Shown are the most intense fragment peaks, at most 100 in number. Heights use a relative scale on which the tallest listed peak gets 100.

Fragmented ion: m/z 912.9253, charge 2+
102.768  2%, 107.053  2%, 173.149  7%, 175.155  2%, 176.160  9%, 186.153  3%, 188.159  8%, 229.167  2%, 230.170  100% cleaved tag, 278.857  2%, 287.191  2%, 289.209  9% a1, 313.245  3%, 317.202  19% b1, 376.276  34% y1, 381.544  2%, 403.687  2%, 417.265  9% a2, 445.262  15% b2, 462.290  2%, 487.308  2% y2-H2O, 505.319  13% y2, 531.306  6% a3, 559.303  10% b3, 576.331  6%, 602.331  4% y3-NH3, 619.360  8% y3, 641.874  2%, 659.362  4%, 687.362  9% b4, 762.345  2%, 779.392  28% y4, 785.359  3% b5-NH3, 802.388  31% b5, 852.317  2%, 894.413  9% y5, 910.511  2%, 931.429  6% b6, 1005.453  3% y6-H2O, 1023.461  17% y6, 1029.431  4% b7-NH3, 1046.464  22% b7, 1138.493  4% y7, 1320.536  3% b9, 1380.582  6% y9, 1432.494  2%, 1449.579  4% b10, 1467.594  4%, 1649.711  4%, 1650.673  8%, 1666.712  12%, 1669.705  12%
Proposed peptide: (tmt)-SQNQDEDC(cam)NEK(tmt), probability 99%
PTMs: a TMT 6/10/11-plex tag on the N-terminus, carbamidomethylation on C8 and a TMT 6/10/11-plex tag on K11; Calculated mass: 1823.8362 Da; Error: -0.1 ppm; Matched intensity: 78%; Species: Homo sapiens; Neutral mass: 1823.836 Da; Order not fixed by the main ion series: none

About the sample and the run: The material is from Homo sapiens. Sample conditions: material: lysate mix of HEK293, K-562, HepG2 cells and placenta; method: kinobeads pull-down, TMT labelled. The proteins were cleaved with trypsin.